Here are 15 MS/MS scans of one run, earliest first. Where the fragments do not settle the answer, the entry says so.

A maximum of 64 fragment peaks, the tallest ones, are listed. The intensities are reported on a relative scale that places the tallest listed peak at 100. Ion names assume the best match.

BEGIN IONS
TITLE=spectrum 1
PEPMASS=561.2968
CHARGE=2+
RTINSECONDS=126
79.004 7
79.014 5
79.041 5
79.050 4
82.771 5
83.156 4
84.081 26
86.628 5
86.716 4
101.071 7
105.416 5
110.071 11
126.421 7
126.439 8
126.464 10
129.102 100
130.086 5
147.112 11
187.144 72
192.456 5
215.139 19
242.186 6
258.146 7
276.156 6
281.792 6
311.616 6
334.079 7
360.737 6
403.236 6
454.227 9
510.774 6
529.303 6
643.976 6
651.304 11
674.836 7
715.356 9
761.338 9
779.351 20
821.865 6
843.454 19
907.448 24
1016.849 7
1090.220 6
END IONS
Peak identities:
y1 +K 147.112
y2 +E 276.156
y5 +VM(ox)E 651.304
y6 +Q 779.351
y7 +K 907.448
y7++ 454.227
y8++ +L 510.774
b2 +TL 215.139
y1-H2O 129.102
y1-NH3 130.086
y2-H2O 258.146
y6-H2O 761.338
y7-CH4SO 843.454
a2 187.144
immonium K-NH3 84.081
immonium Q 101.071
Sequences that fit:
1. TLKQVM(ox)EEK (prob. 0.95)

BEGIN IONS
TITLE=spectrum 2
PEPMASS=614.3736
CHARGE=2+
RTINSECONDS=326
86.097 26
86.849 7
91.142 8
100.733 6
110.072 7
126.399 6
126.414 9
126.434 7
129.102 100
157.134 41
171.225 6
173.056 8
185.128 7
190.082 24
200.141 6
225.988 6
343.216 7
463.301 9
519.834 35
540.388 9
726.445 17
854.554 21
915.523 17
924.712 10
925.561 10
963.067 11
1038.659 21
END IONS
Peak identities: none
Sequences that fit: unassigned

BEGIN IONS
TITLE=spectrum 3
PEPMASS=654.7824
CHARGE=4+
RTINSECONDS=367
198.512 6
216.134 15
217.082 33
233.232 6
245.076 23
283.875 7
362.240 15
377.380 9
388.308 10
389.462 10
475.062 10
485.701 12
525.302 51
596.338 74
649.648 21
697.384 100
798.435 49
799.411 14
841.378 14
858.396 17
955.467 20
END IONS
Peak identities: none
Sequences that fit: unidentified

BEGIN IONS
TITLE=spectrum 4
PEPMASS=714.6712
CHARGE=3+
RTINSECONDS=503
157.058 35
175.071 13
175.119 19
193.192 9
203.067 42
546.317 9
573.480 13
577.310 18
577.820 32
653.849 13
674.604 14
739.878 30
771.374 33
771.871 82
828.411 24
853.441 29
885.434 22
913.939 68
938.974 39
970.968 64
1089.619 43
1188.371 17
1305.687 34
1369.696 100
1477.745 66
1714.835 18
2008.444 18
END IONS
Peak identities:
y1 +R 175.119
y10++ 577.310
y12 +SE 1369.696
y14++ +GD 771.374
b2 +SD 203.067
y10-CH4SO 1089.619
y14-CH4SO 1477.745
a2 175.071
Sequences that fit:
1. SDGGGGGLGDSEPQPM(ox)KGPARR (prob. 0.60)

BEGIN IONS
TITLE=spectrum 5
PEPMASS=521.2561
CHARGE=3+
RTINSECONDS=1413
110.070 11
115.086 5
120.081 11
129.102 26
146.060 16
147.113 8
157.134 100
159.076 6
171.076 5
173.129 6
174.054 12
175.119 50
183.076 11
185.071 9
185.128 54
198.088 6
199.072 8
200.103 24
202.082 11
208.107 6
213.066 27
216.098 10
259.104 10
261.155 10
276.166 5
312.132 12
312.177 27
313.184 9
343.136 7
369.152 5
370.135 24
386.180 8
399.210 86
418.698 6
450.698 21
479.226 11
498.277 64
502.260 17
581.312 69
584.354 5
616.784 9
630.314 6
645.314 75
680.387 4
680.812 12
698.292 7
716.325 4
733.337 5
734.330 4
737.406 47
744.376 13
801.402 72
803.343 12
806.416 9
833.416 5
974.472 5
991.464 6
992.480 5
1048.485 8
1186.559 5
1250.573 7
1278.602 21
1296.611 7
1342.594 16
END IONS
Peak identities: none
Sequences that fit: unknown

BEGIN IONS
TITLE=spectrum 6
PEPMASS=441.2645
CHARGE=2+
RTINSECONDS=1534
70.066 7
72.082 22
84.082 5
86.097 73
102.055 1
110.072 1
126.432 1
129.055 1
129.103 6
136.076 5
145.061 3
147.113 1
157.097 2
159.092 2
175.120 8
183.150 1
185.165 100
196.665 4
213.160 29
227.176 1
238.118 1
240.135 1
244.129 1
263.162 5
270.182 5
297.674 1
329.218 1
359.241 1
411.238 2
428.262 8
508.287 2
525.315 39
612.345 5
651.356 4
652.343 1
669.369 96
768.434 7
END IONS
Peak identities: none
Sequences that fit: unassigned

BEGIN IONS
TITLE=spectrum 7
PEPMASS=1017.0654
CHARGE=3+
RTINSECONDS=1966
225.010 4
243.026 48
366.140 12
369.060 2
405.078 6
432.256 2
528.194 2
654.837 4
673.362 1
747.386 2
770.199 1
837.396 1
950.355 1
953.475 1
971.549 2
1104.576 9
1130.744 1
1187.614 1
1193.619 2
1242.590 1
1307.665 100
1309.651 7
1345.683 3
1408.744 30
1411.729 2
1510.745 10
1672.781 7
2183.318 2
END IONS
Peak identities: none
Sequences that fit: none found

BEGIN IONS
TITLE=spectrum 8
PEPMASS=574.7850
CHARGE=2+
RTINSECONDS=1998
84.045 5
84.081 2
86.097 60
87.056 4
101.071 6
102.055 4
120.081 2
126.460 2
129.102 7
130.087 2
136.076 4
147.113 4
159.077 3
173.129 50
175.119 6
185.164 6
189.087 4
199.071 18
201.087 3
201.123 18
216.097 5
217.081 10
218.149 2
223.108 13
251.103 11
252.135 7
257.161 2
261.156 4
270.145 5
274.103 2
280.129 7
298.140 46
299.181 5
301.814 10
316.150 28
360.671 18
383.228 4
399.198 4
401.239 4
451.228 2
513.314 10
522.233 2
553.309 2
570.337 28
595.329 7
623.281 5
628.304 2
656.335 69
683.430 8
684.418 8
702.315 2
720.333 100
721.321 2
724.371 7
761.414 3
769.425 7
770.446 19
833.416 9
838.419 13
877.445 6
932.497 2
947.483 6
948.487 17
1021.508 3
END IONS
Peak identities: none
Sequences that fit: no reliable match
Several fragments fit a peptide of similar m/z: AARPAQENISLGPQIR (3+, m/z 574.32): y1 175.119, b3 299.181, y4 513.314, y5 570.337, b6 595.329, b7 724.371, y7 770.446, b8 838.419

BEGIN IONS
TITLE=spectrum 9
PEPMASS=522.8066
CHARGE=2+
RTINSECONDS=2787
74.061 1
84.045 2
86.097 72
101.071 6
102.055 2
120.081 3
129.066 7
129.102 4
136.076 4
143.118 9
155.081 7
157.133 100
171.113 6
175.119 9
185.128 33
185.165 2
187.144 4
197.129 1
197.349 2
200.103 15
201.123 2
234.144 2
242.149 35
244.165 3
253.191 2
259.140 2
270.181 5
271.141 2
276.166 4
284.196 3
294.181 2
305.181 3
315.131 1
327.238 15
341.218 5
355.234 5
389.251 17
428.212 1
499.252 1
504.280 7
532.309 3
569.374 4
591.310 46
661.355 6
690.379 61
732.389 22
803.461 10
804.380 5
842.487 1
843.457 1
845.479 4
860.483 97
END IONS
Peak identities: none
Sequences that fit: not identified

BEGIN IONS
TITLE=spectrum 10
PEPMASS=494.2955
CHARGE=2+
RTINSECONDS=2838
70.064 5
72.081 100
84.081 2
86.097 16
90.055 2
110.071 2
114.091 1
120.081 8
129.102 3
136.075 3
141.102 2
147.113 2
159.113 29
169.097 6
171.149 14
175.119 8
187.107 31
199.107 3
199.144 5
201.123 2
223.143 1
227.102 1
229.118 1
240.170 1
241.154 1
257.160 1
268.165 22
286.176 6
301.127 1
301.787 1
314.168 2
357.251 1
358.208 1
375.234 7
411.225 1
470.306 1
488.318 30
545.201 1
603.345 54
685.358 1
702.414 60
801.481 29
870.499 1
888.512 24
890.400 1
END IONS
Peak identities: none
Sequences that fit: no reliable match

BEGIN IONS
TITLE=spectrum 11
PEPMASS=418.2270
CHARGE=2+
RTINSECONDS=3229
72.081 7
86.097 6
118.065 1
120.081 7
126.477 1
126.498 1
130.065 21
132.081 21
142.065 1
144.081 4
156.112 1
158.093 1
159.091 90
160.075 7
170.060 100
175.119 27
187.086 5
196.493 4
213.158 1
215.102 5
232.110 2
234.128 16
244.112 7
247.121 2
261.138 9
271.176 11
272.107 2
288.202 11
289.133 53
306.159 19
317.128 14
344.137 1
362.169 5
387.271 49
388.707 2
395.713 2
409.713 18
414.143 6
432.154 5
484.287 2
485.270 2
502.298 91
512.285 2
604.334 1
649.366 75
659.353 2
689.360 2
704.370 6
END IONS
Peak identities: none
Sequences that fit: not identified

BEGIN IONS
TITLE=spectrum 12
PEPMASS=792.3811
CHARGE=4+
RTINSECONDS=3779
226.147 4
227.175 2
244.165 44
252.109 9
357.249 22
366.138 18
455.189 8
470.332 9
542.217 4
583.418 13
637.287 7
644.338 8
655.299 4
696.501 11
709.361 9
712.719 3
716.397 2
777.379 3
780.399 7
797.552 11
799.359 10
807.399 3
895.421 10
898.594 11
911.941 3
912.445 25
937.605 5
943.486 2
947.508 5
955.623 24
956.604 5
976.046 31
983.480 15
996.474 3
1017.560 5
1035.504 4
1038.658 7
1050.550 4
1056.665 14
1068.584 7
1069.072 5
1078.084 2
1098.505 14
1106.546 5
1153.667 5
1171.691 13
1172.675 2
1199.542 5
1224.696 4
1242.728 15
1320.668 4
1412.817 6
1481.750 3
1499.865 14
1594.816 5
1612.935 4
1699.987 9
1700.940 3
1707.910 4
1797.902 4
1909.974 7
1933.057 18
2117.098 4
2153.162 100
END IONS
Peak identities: none
Sequences that fit: no peptide assigned

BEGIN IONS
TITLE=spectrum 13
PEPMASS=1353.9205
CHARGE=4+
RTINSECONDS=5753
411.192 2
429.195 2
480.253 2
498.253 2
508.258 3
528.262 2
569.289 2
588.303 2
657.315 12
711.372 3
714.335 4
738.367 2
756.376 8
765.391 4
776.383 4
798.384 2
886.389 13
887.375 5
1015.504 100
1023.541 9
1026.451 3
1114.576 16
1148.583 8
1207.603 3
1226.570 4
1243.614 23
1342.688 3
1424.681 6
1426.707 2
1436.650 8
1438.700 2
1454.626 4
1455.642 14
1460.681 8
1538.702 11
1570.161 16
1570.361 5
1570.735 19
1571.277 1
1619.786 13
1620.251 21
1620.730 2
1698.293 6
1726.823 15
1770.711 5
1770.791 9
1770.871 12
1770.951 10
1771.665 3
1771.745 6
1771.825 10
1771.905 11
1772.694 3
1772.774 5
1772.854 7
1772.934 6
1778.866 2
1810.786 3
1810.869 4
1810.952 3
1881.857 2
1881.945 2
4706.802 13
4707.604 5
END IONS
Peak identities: none
Sequences that fit: unknown

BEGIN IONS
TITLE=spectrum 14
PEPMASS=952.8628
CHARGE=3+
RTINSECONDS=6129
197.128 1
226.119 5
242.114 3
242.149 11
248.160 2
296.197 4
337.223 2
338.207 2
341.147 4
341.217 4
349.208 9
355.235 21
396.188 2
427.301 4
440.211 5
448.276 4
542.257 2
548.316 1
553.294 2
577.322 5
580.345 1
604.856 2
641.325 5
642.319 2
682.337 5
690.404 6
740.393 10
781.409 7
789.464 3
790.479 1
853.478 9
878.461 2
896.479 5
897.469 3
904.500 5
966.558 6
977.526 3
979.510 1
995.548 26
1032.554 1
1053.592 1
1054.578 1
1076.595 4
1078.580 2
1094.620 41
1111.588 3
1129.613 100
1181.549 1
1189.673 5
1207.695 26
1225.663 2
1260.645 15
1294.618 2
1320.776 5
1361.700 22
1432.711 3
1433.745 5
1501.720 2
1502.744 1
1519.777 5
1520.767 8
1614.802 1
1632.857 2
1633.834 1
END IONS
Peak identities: none
Sequences that fit: none found

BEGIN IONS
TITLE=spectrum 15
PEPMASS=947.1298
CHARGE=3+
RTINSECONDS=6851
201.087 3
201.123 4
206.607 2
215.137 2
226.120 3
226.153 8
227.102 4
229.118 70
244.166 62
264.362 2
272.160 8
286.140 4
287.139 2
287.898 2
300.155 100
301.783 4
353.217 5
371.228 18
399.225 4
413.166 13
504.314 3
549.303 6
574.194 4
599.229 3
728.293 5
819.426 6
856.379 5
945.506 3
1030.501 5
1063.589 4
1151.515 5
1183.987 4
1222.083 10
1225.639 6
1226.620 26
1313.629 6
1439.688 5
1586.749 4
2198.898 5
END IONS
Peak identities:
y2 +PK 244.166
y4 +FI 504.314
y7 +AED 819.426
b2 +ID 229.118
b3 +A 300.155
b4 +V 399.225
y2-H2O 226.153
a2 201.123
a3 272.160
a4 371.228
internal EA 201.087
internal PE 227.102
internal DAV 286.140
internal PEAD 413.166
internal PEADWE 728.293
Sequences that fit:
1. IDAVPEADWEKFFTEELAEDFIPK (prob. 0.90)

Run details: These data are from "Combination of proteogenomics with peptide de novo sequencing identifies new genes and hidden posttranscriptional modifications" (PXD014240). Source organism: Sordaria macrospora. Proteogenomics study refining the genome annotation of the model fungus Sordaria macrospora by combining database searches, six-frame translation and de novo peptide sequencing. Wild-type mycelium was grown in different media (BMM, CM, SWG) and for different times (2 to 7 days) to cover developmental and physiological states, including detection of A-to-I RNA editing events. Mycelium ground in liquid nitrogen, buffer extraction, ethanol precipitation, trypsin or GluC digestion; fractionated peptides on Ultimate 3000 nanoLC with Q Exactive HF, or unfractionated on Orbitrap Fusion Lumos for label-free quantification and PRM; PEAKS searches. Experimental condition: strain: R19027 (wild type); genotype: wild type; genome: PRJNA391581; material: mycelium; time: 7 days; medium: BMM liquid medium; method: trypsin digestion, pH 8. Proteolytic enzyme: trypsin.